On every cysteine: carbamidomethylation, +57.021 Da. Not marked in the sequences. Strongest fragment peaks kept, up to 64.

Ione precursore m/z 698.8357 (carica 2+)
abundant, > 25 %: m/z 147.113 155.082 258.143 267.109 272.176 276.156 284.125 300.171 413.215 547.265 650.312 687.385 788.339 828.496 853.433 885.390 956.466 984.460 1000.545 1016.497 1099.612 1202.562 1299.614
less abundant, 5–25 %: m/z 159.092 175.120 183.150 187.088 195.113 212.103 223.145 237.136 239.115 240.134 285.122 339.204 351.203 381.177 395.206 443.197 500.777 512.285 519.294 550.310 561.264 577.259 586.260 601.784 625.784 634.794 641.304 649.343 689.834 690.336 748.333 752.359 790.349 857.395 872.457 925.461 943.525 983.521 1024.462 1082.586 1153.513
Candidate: PPGEYGFHVHEK (0.99)
Modifications: none
Chemical formula: C65H89N17O18
Calculated monoisotopic mass: 1395.6571 Da
Precursor error: -0.2 ppm
Matched intensity: 54%
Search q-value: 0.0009
Peptide ends: one end was not made by the enzyme
Order taken from the database: G3-E4, G6-F7
Identified fragments:
y3+	413.22
y11++	650.31
b9+	984.46
b8+	885.39
internal-HE	267.11
y11+	1299.61
internal-PGE	284.13
y10+	1202.56
y2-H2O+	258.14
y2+	276.16
y1+	147.11
y7+	853.43
a9+	956.47
internal-PG	155.08
y8+	1016.50
b10++	561.26
y5+	649.34
b8++	443.20
y4+	512.29
b11++	625.78
b7+	748.33
b4+	381.18
y11-H2O++	641.30
parent-H2O++ isotope	690.34
a8+	857.40
internal-HV	237.14
y10++	601.78
parent-H2O++	689.83
internal-HE-CO	239.12
y3-H2O+	395.21
b2+	195.11

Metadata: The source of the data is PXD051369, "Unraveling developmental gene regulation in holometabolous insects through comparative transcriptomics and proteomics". Organism: Bombyx mori. The proteins were cleaved with trypsin. Mass spectrometer: Orbitrap Exploris 480. Fragmentation method: HCD.